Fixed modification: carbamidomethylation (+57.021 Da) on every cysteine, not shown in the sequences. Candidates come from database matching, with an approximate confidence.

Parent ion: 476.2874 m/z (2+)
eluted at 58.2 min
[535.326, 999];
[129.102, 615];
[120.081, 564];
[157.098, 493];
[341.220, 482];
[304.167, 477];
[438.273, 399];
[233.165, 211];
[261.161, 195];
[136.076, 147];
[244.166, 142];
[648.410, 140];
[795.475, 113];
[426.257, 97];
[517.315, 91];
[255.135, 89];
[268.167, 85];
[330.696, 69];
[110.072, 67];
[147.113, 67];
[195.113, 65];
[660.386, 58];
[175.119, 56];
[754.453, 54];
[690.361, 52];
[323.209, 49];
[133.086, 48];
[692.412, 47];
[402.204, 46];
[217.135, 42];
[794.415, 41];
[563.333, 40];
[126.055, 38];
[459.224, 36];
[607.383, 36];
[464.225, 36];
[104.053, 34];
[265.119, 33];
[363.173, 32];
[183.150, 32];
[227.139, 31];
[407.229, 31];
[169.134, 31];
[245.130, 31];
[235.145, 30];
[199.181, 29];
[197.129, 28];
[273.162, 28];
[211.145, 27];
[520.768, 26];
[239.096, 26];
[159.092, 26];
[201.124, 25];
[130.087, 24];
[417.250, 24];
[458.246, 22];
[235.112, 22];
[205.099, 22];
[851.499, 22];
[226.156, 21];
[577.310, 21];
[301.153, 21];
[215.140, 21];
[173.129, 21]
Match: [+43.0058]-IFLPPPPK [0.90]
Monoisotopic mass: 950.5589 Da | Intensity explained: 75% | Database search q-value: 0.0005 | Precursor neutral mass: 950.560 Da | Order not fixed by the main ion series: none
Matched peaks: y5+ 535.326, a1+ 129.102, imm. F 120.081, b1+ 157.098, y3+ 341.220, b2+ 304.167, y4+ 438.273, int(FL-CO) 233.165, int(FL) 261.161, y2+ 244.166, y6+ 648.410, y7+ 795.475, y5++ 268.167, y1+ 147.113, int(PP) 195.113, y3-H2O+ 323.209, int(LP-CO) 183.150, y2-NH3+ 227.139, int(LP) 211.145, y1-NH3+ 130.087, b3+ 417.250, y2-H2O+ 226.156

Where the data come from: Sample from Arabidopsis thaliana. Experimental condition: material: whole seedlings; time: 11 days old. The digest was prepared with trypsin. Measured on Orbitrap Fusion Lumos (HCD).